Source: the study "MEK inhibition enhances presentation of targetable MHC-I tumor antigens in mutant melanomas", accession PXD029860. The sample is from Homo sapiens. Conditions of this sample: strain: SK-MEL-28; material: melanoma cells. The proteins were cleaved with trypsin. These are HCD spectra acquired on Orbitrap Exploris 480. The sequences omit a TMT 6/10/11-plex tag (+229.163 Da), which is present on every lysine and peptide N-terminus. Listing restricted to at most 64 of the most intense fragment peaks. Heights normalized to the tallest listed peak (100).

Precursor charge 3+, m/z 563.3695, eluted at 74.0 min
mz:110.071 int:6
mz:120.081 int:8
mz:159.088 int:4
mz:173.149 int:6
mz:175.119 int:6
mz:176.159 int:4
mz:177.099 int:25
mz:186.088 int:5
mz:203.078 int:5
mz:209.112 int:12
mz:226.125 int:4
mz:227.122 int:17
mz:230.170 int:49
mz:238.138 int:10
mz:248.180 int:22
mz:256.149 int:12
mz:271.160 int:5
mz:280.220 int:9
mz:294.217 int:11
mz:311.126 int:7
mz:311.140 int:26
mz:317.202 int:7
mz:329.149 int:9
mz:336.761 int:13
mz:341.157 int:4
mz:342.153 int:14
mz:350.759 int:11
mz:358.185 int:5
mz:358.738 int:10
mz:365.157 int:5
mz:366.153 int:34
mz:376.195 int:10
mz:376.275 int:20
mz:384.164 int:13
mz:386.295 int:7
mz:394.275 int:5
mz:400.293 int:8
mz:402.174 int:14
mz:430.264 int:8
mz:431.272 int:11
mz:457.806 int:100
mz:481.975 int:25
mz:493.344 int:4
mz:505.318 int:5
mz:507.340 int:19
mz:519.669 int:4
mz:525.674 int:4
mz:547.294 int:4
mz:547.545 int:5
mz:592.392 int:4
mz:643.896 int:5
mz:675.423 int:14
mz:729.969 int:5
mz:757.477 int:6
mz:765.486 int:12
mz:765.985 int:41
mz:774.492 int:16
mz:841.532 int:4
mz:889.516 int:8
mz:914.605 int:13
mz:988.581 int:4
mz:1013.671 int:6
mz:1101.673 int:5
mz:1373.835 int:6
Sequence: KIVDVIGEK
Probability correct: 99%
Runners-up: none
Modifications: only the fixed ones; Chemical formula: C69[13C]12H141N14[15N]3O20; Calculated monoisotopic mass: 1687.0852 Da; Error: +0.8 ppm; Share of listed intensity explained: 37%; Cleavages seen: 7 of 8; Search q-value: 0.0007
Peaks accounted for:
230.17	cleaved tag
294.22	b1²⁺
350.76	b2²⁺
376.28	y1
400.29	b3²⁺
457.81	b4²⁺
505.32	y2
507.34	b5²⁺
592.39	b7²⁺
675.42	y4
774.49	y5
889.52	y6
914.61	b4
988.58	y7
1013.67	b5
1101.67	y8